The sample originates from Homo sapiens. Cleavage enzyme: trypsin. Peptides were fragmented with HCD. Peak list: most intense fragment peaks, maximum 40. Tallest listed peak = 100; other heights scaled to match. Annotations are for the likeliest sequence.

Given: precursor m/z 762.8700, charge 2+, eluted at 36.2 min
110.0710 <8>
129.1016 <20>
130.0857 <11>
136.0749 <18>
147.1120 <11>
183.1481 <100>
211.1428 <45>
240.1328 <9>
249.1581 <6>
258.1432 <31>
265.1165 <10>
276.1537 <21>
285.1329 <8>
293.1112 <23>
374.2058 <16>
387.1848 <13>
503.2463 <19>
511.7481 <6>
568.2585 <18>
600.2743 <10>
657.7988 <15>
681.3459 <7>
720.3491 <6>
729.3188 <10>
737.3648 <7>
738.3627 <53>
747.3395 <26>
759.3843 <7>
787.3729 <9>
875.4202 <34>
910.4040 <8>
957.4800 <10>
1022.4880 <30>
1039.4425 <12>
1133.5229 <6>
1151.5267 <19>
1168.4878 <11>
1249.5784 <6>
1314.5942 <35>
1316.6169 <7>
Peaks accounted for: 147.1120 is y1 +K | 276.1537 is y2 +E | 568.2585 is y4 +YE | 681.3459 is y5 +L | 738.3627 is y6 +G | 875.4202 is y7 +H | 1022.4880 is y8 +F | 511.7481 is y8++ | 1151.5267 is y9 +E | 1314.5942 is y10 +Y | 657.7988 is y10++ | 211.1428 is b2 +PI | 374.2058 is b3 +Y | 503.2463 is b4 +E | 787.3729 is b6 +FH | 957.4800 is b8 +GL | 1249.5784 is b10 +YE | 129.1016 is y1-H2O | 130.0857 is y1-NH3 | 258.1432 is y2-H2O | 387.1848 is y3-H2O | 720.3491 is y6-H2O | 1133.5229 is y9-H2O | 183.1481 is a2 | 265.1165 is internal YE-CO | 285.1329 is internal FH | 293.1112 is internal YE | 110.0710 is imm. H | 136.0749 is imm. Y
Likeliest peptide: PIYEFHGLYEEK (firm, 99%)
Modified residues: none
Molecular formula: C73H101N15O21
Calculated monoisotopic mass: 1523.7296 Da
Error: -2.8 ppm
Cleavages seen: 9 of 11
Species: Homo sapiens
Precursor neutral mass: 1523.725 Da
Order taken from the database: P1-I2, Y9-E10